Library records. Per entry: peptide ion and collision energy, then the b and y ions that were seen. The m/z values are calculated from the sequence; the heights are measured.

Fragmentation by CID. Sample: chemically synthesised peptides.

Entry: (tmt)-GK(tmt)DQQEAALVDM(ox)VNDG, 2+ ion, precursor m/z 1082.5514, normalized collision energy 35
'551.213' '20' [y5]
'643.859' '220' [b8²⁺]
'644.450' '110' [b2]
'666.240' '20' [y6]
'700.401' '370' [b9²⁺]
'749.935' '400' [b10²⁺]
'759.477' '430' [b3]
'765.308' '20' [y7]
'807.449' '999' [b11²⁺]
'878.392' '40' [y8]
'880.966' '300' [b12²⁺]
'887.535' '40' [b4]
'930.500' '150' [b13²⁺]
'939.459' '10' [y15²⁺]
'949.430' '20' [y9]
'987.522' '170' [b14²⁺]
'1015.594' '80' [b5]
'1020.467' '30' [y10]
'1045.035' '410' [b15²⁺]
'1144.636' '120' [b6]
'1215.673' '130' [b7]
'1286.710' '200' [b8]
'1399.795' '220' [b9]
'1405.626' '40' [y13]
'1498.863' '200' [b10]
'1613.890' '90' [b11]

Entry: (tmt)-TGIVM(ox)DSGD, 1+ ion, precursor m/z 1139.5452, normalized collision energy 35
'331.218' '32' [b1]
'388.239' '111' [b2]
'501.323' '396' [b3]
'600.392' '539' [b4]
'639.229' '16' [y6]
'747.427' '127' [b5]
'809.335' '32' [y8]
'862.454' '999' [b6]
'949.486' '206' [b7]
'1006.508' '238' [b8]

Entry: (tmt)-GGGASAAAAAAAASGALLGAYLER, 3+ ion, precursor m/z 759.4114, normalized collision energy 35
'304.162' '70' [y2]
'326.177' '20' [y5²⁺]
'344.213' '10' [b2]
'354.687' '20' [y6²⁺]
'401.235' '10' [b3]
'411.229' '20' [y7²⁺]
'417.246' '160' [y3]
'472.272' '30' [b4]
'503.290' '10' [y9²⁺]
'531.801' '70' [y10²⁺]
'559.304' '20' [b5]
'575.317' '10' [y11²⁺]
'580.309' '380' [y4]
'630.341' '70' [b6]
'646.354' '140' [y13²⁺]
'651.346' '350' [y5]
'681.872' '60' [y14²⁺]
'701.378' '60' [b7]
'708.367' '999' [y6]
'717.391' '180' [y15²⁺]
'772.415' '50' [b8]
'788.428' '40' [y17²⁺]
'821.452' '210' [y7]
'823.947' '50' [y18²⁺]
'843.452' '50' [b9]
'859.465' '40' [y19²⁺]
'914.489' '90' [b10]
'934.536' '110' [y8]
'967.010' '60' [y22²⁺]
'985.526' '30' [b11]
'995.521' '10' [y23²⁺]
'1005.573' '70' [y9]
'1056.564' '50' [b12]
'1062.594' '110' [y10]
'1127.601' '30' [b13]
'1149.626' '30' [y11]
'1214.633' '10' [b14]
'1220.663' '10' [y12]
'1271.654' '20' [b15]
'1362.738' '30' [y14]

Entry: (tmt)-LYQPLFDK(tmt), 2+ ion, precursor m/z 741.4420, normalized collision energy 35
'343.254' '270' [b1]
'376.276' '699' [y1]
'424.758' '10' [y5²⁺]
'488.787' '20' [y6²⁺]
'491.303' '110' [y2]
'506.318' '350' [b2]
'634.376' '829' [b3]
'638.371' '150' [y3]
'731.429' '20' [b4]
'751.455' '40' [y4]
'844.513' '100' [b5]
'848.508' '999' [y5]
'976.567' '100' [y6]
'991.581' '80' [b6]
'1106.608' '529' [b7]
'1139.630' '310' [y7]

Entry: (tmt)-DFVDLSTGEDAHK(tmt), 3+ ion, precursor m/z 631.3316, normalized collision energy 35
'257.171' '390' [y2²⁺]
'292.690' '350' [y3²⁺]
'345.197' '110' [b1]
'350.203' '210' [y4²⁺]
'376.276' '959' [y1]
'414.724' '30' [y5²⁺]
'443.235' '240' [y6²⁺]
'492.266' '100' [b2]
'493.759' '200' [y7²⁺]
'513.335' '949' [y2]
'537.275' '130' [y8²⁺]
'584.372' '400' [y3]
'591.334' '230' [b3]
'593.817' '889' [y9²⁺]
'651.330' '60' [y10²⁺]
'699.399' '310' [y4]
'700.865' '120' [y11²⁺]
'706.361' '999' [b4]
'758.859' '310' [b12²⁺]
'774.399' '40' [y12²⁺]
'819.445' '509' [b5]
'828.441' '110' [y5]
'885.463' '150' [y6]
'906.477' '320' [b6]
'986.510' '70' [y7]
'1007.525' '100' [b7]
'1064.546' '80' [b8]
'1073.542' '30' [y8]
'1193.589' '110' [b9]
'1308.616' '180' [b10]
'1379.653' '240' [b11]

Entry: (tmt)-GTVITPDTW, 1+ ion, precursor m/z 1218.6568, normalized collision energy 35
'388.239' '120' [b2]
'487.308' '370' [b3]
'518.225' '30' [y4]
'600.392' '629' [b4]
'619.272' '30' [y5]
'701.440' '999' [b5]
'913.519' '969' [b7]
'1014.567' '310' [b8]

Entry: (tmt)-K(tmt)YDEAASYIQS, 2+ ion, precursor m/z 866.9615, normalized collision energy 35
'533.303' '50' [b5²⁺]
'568.821' '130' [b6²⁺]
'587.428' '40' [b1]
'597.288' '10' [y5]
'612.337' '300' [b7²⁺]
'693.869' '749' [b8²⁺]
'750.491' '589' [b2]
'814.440' '999' [b10²⁺]
'994.561' '40' [b4]
'1065.598' '50' [b5]
'1136.635' '90' [b6]
'1223.667' '60' [b7]
'1386.731' '80' [b8]
'1499.815' '110' [b9]

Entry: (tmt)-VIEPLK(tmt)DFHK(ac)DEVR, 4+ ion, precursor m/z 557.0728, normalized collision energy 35
'175.119' '10' [y1]
'230.126' '20' [y5³⁺]
'274.187' '150' [y2]
'329.239' '20' [b1]
'403.230' '20' [y3]
'413.214' '90' [y6²⁺]
'442.323' '10' [b2]
'486.749' '659' [y7²⁺]
'513.310' '60' [b9³⁺]
'518.257' '50' [y4]
'519.958' '20' [y10³⁺]
'569.884' '60' [b6²⁺]
'571.365' '90' [b3]
'608.354' '110' [b11³⁺]
'627.397' '999' [b7²⁺]
'651.368' '360' [b12³⁺]
'684.391' '40' [b13³⁺]
'688.362' '160' [y5]
'700.931' '90' [b8²⁺]
'722.891' '20' [y9²⁺]
'769.461' '20' [b9²⁺]
'825.421' '30' [y6]
'827.959' '10' [y11²⁺]

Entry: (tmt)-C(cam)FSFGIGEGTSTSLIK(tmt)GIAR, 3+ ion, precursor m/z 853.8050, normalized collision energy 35
'246.156' '20' [y2]
'359.240' '41' [y3]
'387.263' '61' [y5²⁺]
'390.201' '245' [b1]
'416.262' '184' [y4]
'443.805' '61' [y6²⁺]
'500.347' '82' [y7²⁺]
'537.269' '204' [b2]
'543.863' '102' [y8²⁺]
'594.387' '143' [y9²⁺]
'624.301' '245' [b3]
'637.903' '163' [y10²⁺]
'688.427' '184' [y11²⁺]
'716.938' '999' [y12²⁺]
'771.370' '367' [b4]
'773.519' '367' [y5]
'781.459' '224' [y13²⁺]
'809.970' '897' [y14²⁺]
'828.391' '652' [b5]
'866.512' '122' [y15²⁺]
'886.604' '245' [y6]
'895.023' '510' [y16²⁺]
'941.475' '612' [b6]
'968.557' '347' [y17²⁺]
'998.497' '245' [b7]
'999.688' '224' [y7]
'1012.073' '408' [y18²⁺]
'1072.577' '387' [b16²⁺]
'1085.607' '734' [y19²⁺]
'1086.720' '408' [y8]
'1101.088' '184' [b17²⁺]
'1127.539' '408' [b8]
'1157.630' '265' [b18²⁺]
'1184.561' '184' [b9]
'1187.767' '163' [y9]
'1193.148' '387' [b19²⁺]
'1274.799' '143' [y10]
'1285.608' '82' [b10]
'1372.641' '41' [b11]
'1375.847' '41' [y11]
'1432.869' '122' [y12]
'1560.720' '20' [b13]
'1561.911' '20' [y13]
'1618.932' '82' [y14]
'1673.804' '41' [b14]
'1786.888' '20' [b15]
'1789.038' '41' [y16]

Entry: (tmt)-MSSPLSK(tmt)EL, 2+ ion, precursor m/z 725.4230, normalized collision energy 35
'361.211' '160' [b1]
'448.243' '150' [b2]
'458.289' '10' [y6²⁺]
'501.805' '30' [y7²⁺]
'535.275' '240' [b3]
'595.354' '280' [b7²⁺]
'618.402' '60' [y3]
'632.328' '10' [b4]
'659.876' '999' [b8²⁺]
'705.434' '130' [y4]
'745.412' '70' [b5]
'818.518' '40' [y5]
'832.444' '60' [b6]
'915.571' '470' [y6]
'1002.603' '170' [y7]
'1089.635' '340' [y8]

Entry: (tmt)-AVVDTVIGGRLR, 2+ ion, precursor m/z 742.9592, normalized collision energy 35
'288.203' '20' [y2]
'301.207' '90' [b1]
'385.753' '10' [y7²⁺]
'400.276' '140' [b2]
'436.277' '30' [y8²⁺]
'493.791' '10' [y9²⁺]
'499.344' '100' [b3]
'501.326' '20' [y4]
'543.325' '20' [y10²⁺]
'558.347' '60' [y5]
'592.859' '10' [y11²⁺]
'599.361' '100' [b10²⁺]
'614.371' '999' [b4]
'655.903' '150' [b11²⁺]
'671.431' '80' [y6]
'715.419' '230' [b5]
'770.500' '30' [y7]
'814.487' '80' [b6]
'871.547' '729' [y8]
'927.571' '80' [b7]
'984.593' '20' [b8]
'986.574' '60' [y9]
'1041.614' '20' [b9]
'1085.643' '50' [y10]
'1184.711' '30' [y11]
'1197.715' '30' [b10]
'1310.799' '100' [b11]

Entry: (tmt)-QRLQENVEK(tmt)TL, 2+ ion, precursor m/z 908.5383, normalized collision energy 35
'358.229' '61' [b1]
'499.783' '15' [b6²⁺]
'514.330' '123' [b2]
'590.407' '569' [y3]
'613.838' '77' [b8²⁺]
'627.414' '31' [b3]
'719.450' '200' [y4]
'729.927' '61' [y10²⁺]
'755.473' '123' [b4]
'792.467' '999' [b9²⁺]
'818.518' '123' [y5]
'842.991' '799' [b10²⁺]
'884.515' '492' [b5]
'932.561' '430' [y6]
'998.558' '123' [b6]
'1061.604' '92' [y7]
'1097.626' '138' [b7]
'1189.663' '92' [y8]
'1226.669' '676' [b8]
'1302.747' '215' [y9]
'1458.848' '31' [y10]